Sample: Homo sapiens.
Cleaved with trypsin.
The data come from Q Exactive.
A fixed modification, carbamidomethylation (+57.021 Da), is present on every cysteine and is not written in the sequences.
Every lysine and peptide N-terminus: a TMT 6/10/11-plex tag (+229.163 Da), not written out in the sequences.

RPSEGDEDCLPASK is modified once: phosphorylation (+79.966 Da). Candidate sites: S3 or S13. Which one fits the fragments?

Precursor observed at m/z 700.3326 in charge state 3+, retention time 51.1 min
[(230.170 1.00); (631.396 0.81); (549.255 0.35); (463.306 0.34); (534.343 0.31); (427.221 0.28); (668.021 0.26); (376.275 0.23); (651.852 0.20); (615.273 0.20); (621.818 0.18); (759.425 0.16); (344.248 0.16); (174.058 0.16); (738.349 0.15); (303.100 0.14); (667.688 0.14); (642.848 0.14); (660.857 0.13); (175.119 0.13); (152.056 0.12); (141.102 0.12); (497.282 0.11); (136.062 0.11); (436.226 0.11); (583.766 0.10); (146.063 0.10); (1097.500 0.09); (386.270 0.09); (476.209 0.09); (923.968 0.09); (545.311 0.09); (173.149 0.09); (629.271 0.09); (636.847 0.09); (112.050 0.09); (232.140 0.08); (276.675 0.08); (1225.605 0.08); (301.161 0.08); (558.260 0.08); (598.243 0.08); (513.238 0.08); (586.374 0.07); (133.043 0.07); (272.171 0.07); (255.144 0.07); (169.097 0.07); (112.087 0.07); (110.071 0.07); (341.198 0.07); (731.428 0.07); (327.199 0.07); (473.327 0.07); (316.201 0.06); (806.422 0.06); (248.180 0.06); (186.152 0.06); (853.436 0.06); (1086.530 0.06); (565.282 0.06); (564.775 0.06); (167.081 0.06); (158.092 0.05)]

Site: S3. Peptide: RPS(ph)EGDEDCLPASK. The ions y2 at 463.306, y3 at 534.343 and y4 at 631.396 fit S3 and not S13.

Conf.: secure
Ion assignments: R-NH3 immonium = 112.087, C(cam) immonium = 133.043, cleaved tag = 230.170, b3-H3PO4²⁺ = 276.675, y4²⁺ = 316.201, b4-H3PO4²⁺ = 341.198, y1 = 376.275, b1 = 386.270, b6-H3PO4²⁺ = 427.221, y2 = 463.306, b6²⁺ = 476.209, y3 = 534.343, b8-H3PO4²⁺ = 549.255, b8²⁺ = 598.243, b9-H3PO4²⁺ = 629.271, y4 = 631.396, b6-H3PO4 = 853.436, b8-H3PO4 = 1097.500